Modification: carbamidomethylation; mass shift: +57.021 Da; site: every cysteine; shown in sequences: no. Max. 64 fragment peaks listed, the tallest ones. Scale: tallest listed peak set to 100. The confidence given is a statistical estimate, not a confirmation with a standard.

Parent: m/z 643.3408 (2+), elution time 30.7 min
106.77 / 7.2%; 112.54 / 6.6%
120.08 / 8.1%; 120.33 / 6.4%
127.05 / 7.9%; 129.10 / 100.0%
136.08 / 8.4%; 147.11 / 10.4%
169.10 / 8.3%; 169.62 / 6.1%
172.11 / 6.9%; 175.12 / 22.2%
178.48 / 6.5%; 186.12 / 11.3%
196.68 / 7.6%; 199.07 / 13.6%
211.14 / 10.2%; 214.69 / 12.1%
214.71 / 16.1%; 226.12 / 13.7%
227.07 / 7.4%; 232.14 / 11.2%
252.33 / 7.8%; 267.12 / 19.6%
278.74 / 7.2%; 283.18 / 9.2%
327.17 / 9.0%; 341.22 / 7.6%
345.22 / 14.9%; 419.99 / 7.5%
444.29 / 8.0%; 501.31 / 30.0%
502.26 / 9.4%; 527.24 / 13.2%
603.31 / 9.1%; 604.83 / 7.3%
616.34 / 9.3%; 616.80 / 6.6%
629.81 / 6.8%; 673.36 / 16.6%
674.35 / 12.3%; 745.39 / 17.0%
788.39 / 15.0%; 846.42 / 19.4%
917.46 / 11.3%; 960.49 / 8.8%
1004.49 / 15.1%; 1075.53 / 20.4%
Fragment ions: [(175.12, "y1 +R"), (502.26, "y4 +PTE"), (603.31, "y5 +T"), (674.35, "y6 +A"), (745.39, "y7 +A"), (846.42, "y8 +T"), (917.46, "y9 +A"), (1004.49, "y10 +S"), (1075.53, "y11 +A"), (211.14, "b2 +LP"), (327.17, "internal PASA")]
Possible sequences:
1. LPASATAATPTER | near certain, 99%
PTMs: none; Elemental formula: C54H92N16O20; Protein match: Zinc finger protein 771 (Znf771, Q8BJ90); Location: 298-310; Precursor neutral mass: 1284.667 Da; Stretches of unproven order: L1-P2, P10-E12

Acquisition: Sampled organism(s): Mus musculus. Experimental condition: strain: Fh1-/- clone 1 cell line; material: cells; genotype: Fh1 knockout; time: 48 hours culture; extract: RIME immunoprecipitation, on-bead tryptic digest. Digestion of the proteins employed trypsin. Tandem mass spectra were obtained on Q Exactive HF by means of HCD fragmentation.